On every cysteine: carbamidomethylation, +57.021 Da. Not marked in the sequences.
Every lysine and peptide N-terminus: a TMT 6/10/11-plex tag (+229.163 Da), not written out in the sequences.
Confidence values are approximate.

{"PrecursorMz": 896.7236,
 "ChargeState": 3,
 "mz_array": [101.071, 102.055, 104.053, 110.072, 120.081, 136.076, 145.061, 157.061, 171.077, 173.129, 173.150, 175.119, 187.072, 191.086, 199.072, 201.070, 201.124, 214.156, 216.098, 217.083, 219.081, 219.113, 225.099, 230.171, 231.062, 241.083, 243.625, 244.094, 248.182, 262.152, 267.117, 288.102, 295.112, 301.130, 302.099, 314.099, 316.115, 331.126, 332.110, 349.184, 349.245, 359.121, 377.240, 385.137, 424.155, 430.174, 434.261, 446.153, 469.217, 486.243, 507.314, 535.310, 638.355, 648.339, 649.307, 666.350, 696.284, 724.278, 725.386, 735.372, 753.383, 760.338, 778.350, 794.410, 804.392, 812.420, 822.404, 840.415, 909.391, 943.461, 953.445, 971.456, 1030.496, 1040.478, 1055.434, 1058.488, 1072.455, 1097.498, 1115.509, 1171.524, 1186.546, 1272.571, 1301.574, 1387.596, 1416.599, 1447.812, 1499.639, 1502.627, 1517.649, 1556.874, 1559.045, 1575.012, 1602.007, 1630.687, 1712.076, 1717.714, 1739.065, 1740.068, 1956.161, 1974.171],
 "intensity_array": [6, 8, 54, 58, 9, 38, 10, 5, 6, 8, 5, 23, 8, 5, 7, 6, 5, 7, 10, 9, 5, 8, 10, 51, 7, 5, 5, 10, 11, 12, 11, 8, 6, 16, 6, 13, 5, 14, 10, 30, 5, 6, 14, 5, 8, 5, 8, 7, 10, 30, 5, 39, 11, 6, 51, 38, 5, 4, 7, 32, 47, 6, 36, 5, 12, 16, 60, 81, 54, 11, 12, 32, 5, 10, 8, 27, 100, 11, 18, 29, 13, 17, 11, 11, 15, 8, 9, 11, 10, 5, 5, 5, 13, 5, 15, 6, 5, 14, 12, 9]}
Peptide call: FGTMSSMSGADDTVYMEYHSSR 99%
PTMs: only the fixed ones | Calculated monoisotopic mass: 2687.1505 Da | Precursor mass error: -0.6 ppm | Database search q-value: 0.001 | Source protein: General transcription and DNA repair factor IIH helicase/translocase subunit XPB (ERCC3, P19447) | Position in protein: 744-765 | Species: Homo sapiens | Order not shown by the fragments: none
Ions assigned:
y8: 1072.455
b6: 840.415
b6-H2O: 822.404
imm H: 110.072
imm M: 104.053
y7: 909.391
tag ion: 230.171
y5: 649.307
b5: 753.383
b3: 535.310
b4: 666.350
imm Y: 136.076
y6: 778.350
b7: 971.456
b5-H2O: 735.372
y4: 486.243
y3: 349.184
y9: 1171.524
b8: 1058.488
y1: 175.119
b9: 1115.509
y10: 1272.571
internal YH: 301.130
a6: 812.420
b12: 1416.599
internal SGAD: 331.126
b1: 377.240
internal DDT-H2O: 314.099
b10: 1186.546
b7-H2O: 953.445
y2: 262.152
internal YM-CO: 267.117
b11: 1301.574
y11: 1387.596
a4: 638.355
y12: 1502.627
a7: 943.461
b9-H2O: 1097.498
internal SG: 145.061
internal SGA: 216.098
y4-NH3: 469.217
internal GAD: 244.094
internal HS: 225.099
b13: 1517.649
internal DDT: 332.110
b8-H2O: 1040.478
imm F: 120.081
internal DT: 217.083
b13-H2O: 1499.639
internal TV-CO: 173.129
y8-NH3: 1055.434
b2: 434.261
imm E: 102.055
internal YME: 424.155
internal AD: 187.072
internal DD: 231.062
a5: 725.386
internal DT-H2O: 199.072
internal GADD: 359.121
y6-H2O: 760.338
internal MS-H2O: 201.070
b4-H2O: 648.339
internal YM: 295.112
internal ADD: 302.099
y15: 1717.714
a3: 507.314
y4++: 243.625
internal MS: 219.081
a1: 349.245
internal EYH: 430.174
internal TV: 201.124
a8: 1030.496
y14: 1630.687
internal MS-CO: 191.086

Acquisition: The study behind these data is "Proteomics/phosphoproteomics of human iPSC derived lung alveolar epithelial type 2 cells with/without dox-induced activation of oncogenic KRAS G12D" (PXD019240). The specimen is from Homo sapiens. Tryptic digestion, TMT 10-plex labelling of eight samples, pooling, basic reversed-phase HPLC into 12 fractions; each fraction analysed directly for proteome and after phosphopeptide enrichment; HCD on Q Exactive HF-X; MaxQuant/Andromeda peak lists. Recorded for this sample: strain: iPSC line with NKX2-1 GFP and SFTPC tdTomato reporters; material: iPSC-derived alveolar epithelial type 2 cells; genotype: doxycycline-inducible KRAS G12D in AAVS1; extract: whole proteome; tmt mix: doxycycline vs vehicle. Protease: trypsin. MS used: Q Exactive HF-X. The software merged each recognised isotope cluster into one peak at charge 1.